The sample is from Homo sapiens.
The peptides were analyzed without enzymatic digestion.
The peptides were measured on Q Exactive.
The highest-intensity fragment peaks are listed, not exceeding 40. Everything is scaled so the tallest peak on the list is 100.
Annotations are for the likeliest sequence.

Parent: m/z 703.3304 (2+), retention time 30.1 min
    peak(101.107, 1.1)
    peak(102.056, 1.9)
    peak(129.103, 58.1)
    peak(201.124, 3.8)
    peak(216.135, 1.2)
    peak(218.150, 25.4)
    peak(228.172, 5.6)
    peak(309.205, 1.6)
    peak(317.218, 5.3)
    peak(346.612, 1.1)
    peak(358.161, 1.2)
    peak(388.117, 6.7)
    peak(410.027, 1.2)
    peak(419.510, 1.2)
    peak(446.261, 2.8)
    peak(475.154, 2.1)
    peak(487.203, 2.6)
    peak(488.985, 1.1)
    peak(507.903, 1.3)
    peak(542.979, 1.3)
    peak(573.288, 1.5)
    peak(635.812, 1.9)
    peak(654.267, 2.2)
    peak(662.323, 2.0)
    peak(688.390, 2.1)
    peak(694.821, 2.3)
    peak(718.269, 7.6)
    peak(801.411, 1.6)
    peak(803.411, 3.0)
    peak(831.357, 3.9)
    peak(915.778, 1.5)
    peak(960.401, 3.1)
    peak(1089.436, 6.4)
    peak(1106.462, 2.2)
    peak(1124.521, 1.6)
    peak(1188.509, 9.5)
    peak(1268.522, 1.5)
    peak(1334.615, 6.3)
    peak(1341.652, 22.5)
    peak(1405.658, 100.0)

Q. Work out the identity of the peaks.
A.
mz,ion
101.11,immonium K
102.06,immonium E
201.12,y2-NH3
218.15,y2
317.22,y3
358.16,int(DLE)
388.12,b3
446.26,y4
475.15,b4
487.20,int(DLEE)
688.39,y6
694.82,parent-NH3²⁺
718.27,b6
803.41,y7
831.36,b7
960.40,b8
1089.44,b9
1188.51,b10
1405.66,parent

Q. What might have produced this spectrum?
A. [Gln->pyro-Glu]-QEM[Oxidation]SKDLEEVKA [99%]

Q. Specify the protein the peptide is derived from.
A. Apolipoprotein A-I (APOA1, P02647), residues 108 to 119.

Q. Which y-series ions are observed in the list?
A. y2, y3, y4, y6 and y7.